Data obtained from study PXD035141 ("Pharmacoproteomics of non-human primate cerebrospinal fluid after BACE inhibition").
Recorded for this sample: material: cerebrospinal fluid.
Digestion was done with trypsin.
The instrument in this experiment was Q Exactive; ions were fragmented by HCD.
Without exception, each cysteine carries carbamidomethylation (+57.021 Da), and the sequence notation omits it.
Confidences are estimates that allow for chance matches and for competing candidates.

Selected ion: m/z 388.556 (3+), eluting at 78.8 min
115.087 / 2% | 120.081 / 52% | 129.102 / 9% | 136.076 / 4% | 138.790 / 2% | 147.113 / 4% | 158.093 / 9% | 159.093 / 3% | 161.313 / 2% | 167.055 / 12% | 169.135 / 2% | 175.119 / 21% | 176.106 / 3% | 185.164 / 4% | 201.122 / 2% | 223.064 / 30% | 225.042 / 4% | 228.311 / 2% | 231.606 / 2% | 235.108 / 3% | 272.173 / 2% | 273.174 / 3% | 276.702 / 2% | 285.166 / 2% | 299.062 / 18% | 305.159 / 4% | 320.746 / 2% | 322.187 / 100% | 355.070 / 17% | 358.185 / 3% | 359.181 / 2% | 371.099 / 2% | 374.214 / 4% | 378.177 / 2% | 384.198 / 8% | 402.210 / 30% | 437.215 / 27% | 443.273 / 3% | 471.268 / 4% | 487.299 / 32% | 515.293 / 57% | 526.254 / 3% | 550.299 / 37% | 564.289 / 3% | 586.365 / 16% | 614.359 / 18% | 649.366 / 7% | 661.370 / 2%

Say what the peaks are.
immonium F (120.081), y1-17 (158.093), y1 (175.119), y2-17 (305.159), y2 (322.187), a4 (374.214), b4-18 (384.198), b4 (402.210), y3 (437.215), a5 (487.299), b5 (515.293), y4 (550.299), a6 (586.365), b6 (614.359), y5 (649.366)

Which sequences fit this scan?
1) RSGTLVIDFR (0.99)

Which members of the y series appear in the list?
y1, y2, y3, y4 and y5.

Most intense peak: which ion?
Ion y2 is the peak at m/z 322.187: the last 2 residues (FR), charge 1+.

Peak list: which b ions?
b4, b5 and b6.

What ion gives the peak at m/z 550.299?
Identity of m/z 550.299: y4 - the last 4 residues (IDFR), charge 1+.